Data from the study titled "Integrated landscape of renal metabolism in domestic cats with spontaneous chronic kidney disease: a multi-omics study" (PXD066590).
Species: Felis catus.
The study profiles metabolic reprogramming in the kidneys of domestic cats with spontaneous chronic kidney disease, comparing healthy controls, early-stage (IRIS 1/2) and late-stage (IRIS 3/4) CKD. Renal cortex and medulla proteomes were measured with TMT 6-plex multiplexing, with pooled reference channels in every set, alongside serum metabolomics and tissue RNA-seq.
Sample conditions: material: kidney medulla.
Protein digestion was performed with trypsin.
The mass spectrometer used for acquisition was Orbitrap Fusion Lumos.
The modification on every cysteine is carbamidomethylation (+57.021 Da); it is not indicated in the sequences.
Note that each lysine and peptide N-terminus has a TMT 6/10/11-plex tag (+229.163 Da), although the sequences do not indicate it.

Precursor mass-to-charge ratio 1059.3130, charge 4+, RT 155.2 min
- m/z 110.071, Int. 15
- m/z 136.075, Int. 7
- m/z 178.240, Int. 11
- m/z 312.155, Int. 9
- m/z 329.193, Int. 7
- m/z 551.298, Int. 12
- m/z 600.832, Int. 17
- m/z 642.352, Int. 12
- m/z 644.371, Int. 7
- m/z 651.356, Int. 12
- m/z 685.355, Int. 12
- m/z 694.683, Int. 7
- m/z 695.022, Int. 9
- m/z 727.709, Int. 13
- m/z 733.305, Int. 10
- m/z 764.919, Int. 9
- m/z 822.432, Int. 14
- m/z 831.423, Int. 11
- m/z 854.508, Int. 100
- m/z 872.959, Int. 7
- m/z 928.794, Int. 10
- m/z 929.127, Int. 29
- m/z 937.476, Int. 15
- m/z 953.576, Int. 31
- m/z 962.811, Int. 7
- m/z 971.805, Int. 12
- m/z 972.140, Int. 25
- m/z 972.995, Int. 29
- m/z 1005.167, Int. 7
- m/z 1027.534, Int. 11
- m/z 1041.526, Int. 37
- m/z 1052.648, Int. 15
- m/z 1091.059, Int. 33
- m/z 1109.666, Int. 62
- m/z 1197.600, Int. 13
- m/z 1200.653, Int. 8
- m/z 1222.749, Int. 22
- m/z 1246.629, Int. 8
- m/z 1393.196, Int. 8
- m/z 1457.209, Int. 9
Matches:
1. RTGEEWLVTVQDTEAHVPDVYEEVLGVVPITTLGPR, very high, 99%
PTMs: only the fixed ones
Precursor mass error: +1.6 ppm
Matched intensity: 90%
Bonds covered: 20 of 35
Observed mass: 4233.223 Da
Peaks accounted for:
immonium H: 110.071
immonium Y: 136.075
int. VPD: 312.155
y(3): 329.193
b(7)(2+): 551.298
b(8)(2+): 600.832
b(9)-H2O(2+): 642.352
y(6): 644.371
b(9)(2+): 651.356
b(16)(3+): 694.683
b(16)(3+) M+1: 695.022
b(17)(3+): 727.709
int. PDVYEE: 733.305
b(11)(2+): 764.919
b(12)(2+): 822.432
b(20)(3+): 831.423
y(8): 854.508
b(13)(2+): 872.959
b(22)(3+): 928.794
b(22)(3+) M+1: 929.127
b(14)(2+): 937.476
y(9): 953.576
b(23)(3+): 971.805
b(23)(3+) M+1: 972.140
b(15)(2+): 972.995
b(16)(2+): 1041.526
y(10): 1052.648
b(17)(2+): 1091.059
y(11): 1109.666
b(8): 1200.653
y(12): 1222.749
b(20)(2+): 1246.629
b(23)(2+): 1457.209